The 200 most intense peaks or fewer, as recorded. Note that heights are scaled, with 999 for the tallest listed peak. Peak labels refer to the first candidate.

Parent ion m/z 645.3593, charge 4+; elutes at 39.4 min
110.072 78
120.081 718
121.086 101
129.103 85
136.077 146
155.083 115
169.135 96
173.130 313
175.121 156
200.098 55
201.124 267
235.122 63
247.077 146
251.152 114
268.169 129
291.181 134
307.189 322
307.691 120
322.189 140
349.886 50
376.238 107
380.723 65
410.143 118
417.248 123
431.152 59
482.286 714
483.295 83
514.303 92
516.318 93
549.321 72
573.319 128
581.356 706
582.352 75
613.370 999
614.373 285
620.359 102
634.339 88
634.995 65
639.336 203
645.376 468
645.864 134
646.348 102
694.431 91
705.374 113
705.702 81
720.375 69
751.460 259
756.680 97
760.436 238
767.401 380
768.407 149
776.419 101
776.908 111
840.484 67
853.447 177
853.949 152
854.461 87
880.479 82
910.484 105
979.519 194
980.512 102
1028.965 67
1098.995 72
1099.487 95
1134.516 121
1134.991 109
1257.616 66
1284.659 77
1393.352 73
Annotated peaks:
110.07,imm H
120.08,imm F
121.09,imm F M+1
155.08,internal PG
175.12,y(1)+
235.12,internal PH
251.15,b(2)+
268.17,internal PGL
307.19,y(5)++
307.69,y(5)++ M+1
322.19,b(3)+
380.72,y(6)++
417.25,y(3)+
514.30,y(9)++
516.32,y(4)+
549.32,b(5)+
573.32,internal PHAPGL
613.37,y(5)+
614.37,y(5)+ M+1
620.36,b(6)+
760.44,y(6)+
767.40,b(15)-H2O++
776.42,b(15)++
853.45,b(17)++
853.95,b(17)++ M+1
1284.66,b(12)+
Best match: LHAVQAFPDPHAPGLPGLFPVLER
P(correct): 0.99
Calculated mass: 2577.3856 Da
Backbone bonds with an ion: 12 of 23
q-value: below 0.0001
Protein match: Cardiolipin synthase (cls, A0A4P6HL53)
Protein positions: 77-100
Neutral mass: 2577.408 Da
Order taken from the database: L1-H2, V4-Q5, F7-A12, P13-L15, P16-G17, L22-E23

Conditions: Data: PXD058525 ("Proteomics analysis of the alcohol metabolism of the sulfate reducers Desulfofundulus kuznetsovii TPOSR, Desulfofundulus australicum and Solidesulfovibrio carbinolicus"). Protease: trypsin. Data were collected with HCD fragmentation on Orbitrap Exploris 480.